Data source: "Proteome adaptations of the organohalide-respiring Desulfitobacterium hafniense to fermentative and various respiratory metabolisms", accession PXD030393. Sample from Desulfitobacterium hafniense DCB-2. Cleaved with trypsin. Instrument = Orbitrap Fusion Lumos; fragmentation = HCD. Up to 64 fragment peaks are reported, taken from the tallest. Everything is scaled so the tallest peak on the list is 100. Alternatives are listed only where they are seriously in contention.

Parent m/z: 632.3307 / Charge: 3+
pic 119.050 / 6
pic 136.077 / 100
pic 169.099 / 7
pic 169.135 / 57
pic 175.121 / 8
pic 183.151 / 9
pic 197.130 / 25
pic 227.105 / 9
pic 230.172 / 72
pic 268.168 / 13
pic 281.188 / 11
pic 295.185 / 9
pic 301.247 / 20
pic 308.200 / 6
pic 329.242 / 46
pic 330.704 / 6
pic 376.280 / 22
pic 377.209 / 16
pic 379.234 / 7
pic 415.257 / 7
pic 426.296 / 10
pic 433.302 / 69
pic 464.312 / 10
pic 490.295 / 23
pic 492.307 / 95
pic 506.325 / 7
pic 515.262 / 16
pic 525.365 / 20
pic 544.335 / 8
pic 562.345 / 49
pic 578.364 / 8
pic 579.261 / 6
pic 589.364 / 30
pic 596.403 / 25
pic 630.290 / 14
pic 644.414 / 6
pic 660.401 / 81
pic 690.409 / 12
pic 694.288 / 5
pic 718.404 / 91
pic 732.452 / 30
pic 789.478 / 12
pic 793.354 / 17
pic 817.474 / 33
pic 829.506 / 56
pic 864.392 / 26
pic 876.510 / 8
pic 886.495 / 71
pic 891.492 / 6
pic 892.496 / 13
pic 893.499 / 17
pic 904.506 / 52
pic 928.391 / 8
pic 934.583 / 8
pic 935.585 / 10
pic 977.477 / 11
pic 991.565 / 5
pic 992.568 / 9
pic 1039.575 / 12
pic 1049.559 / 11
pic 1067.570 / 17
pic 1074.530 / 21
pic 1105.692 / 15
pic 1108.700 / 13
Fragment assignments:
immonium Y 136.077
y(1) 175.121
cleaved tag 230.172
b(1) 377.209
b(2)-CH4SO 426.296
b(2) 490.295
y(4)-CH4SO 515.262
b(3)-CH4SO 525.365
y(4) 579.261
b(3) 589.364
b(4)-CH4SO 596.403
y(5)-CH4SO 630.290
b(4) 660.401
y(5) 694.288
y(6)-CH4SO 793.354
y(7)-CH4SO 864.392
y(7) 928.391
y(8)-CH4SO 977.477
y(9)-CH4SO 1074.530
ID: [+229.1629]-M[+15.9949]LVAPPLAYDEQM[+15.9949]R
ID confidence: 99%
Molecular formula: C80[13C]4H136N19[15N]O25S2
Intensity explained: 33%
Bonds covered: 8 of 13
Organism: Desulfitobacterium hafniense
Order not shown by the fragments: P5-L7, A8-Y9, E11-M13